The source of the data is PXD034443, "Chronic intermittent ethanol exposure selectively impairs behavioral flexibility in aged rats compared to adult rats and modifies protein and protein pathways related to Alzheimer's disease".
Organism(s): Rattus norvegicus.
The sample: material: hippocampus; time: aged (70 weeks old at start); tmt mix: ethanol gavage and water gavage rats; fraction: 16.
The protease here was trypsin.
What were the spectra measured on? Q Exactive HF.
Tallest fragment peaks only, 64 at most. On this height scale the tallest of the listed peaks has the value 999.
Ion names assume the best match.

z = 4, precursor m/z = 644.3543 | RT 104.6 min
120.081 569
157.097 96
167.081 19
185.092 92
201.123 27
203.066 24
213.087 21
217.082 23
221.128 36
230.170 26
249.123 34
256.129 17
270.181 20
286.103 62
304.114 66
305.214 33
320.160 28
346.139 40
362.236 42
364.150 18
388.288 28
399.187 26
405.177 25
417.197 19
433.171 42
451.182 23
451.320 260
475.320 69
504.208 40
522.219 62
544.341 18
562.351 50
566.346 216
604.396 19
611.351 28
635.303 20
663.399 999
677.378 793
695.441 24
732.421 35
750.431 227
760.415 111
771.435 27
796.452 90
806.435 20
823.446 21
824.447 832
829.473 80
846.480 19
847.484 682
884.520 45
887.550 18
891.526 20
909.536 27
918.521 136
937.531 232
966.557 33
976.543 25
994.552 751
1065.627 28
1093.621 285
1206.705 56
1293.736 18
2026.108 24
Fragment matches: 451.320: y1, 566.346: y2, 663.399: y3, 750.431: y4, 847.484: y5, 918.521: y6, 362.236: b1, 475.320: b2, 562.351: b3, 677.378: b4, 824.447: b5, 937.531: b6, 994.552: b7, 1093.621: b8, 1206.705: b9, 1293.736: b10, 732.421: y4-H2O, 829.473: y5-H2O, 544.341: b3-H2O, 806.435: b5-H2O, 976.543: b7-H2O, 796.452: a5, 909.536: a6, 966.557: a7, 1065.627: a8, 157.097: int(GV), 167.081: int(PS-H2O), 185.092: int(PS), 201.123: int(LS), 203.066: int(SD), 213.087: int(PD), 217.082: int(DT), 221.128: int(TF-CO), 249.123: int(TF), 256.129: int(APS), 270.181: int(LGV), 286.103: int(SDT-H2O), 304.114: int(SDT), 320.160: int(TFA), 346.139: int(DTF-H2O), 364.150: int(DTF), 417.197: int(ISDT), 451.182: int(SDTF), 120.081: Imm-F, 305.214: intact tag
Interpretation: (tmtpro)-GLSDFLGVISDTFAPSPDK(tmtpro)
How sure: firm
PTMs: a TMTpro tag on the N-terminus and a TMTpro tag on K19
Formula: C105[13C]14H186N22[15N]4O36
Error: +0.3 ppm
Source protein: BSD domain containing 1 (Bsdc1, A0A8I6AS17)
Position in protein: 84-102
Organism: Rattus norvegicus
Observed mass: 2573.388 Da
Stretches of unproven order: D11-F13